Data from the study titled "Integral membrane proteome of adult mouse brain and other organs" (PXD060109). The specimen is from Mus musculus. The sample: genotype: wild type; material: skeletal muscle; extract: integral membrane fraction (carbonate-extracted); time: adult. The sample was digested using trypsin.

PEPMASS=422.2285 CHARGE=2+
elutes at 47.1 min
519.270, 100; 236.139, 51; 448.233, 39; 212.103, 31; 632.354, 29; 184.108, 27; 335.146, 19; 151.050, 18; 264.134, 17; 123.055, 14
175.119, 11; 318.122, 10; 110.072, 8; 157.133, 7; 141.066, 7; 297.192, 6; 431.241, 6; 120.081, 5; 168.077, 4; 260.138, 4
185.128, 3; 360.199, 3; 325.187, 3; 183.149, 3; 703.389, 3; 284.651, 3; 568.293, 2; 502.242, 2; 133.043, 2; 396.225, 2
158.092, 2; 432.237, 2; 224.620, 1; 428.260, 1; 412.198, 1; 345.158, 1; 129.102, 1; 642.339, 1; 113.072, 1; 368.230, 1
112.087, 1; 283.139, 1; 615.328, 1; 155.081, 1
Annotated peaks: y1 +R (175.119); y2 +C[Carbamidomethyl] (335.146); y3 +I (448.233); y4 +A (519.270); y4 2+ (260.138); y5 +I (632.354); y6 +A (703.389); b2 +GT[Dehydrated] (141.066); b3 +A (212.103); b4 +I (325.187); b5 +A (396.225); y1-NH3 (158.092); y2-NH3 (318.122); y4-NH3 (502.242); y5-NH3 (615.328); b2-H2O (123.055); a2 (113.072); a3 (184.108); a4 (297.192); a5 (368.230); int T[Dehydrated]A (155.081); int AI-CO (157.133); int AI (185.128); int AIC[Carbamidomethyl] (345.158); imm(R-NH3) (112.087); imm(C(cam)) (133.043)
Best candidate: GT[Dehydrated]AIAIC[Carbamidomethyl]R (confidence 0.90)
Formula: C35H62N12O10S | Calculated monoisotopic mass: 842.4433 Da | Bonds covered: 6 of 7 | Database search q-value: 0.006 | Protein: Sarcoplasmic/endoplasmic reticulum calcium ATPase 1 (Atp2a1, Q8R429) | Protein positions: 630-637 | Protein's organism: Mus musculus | Observed mass: 842.442 Da | Order taken from the database: G1-T2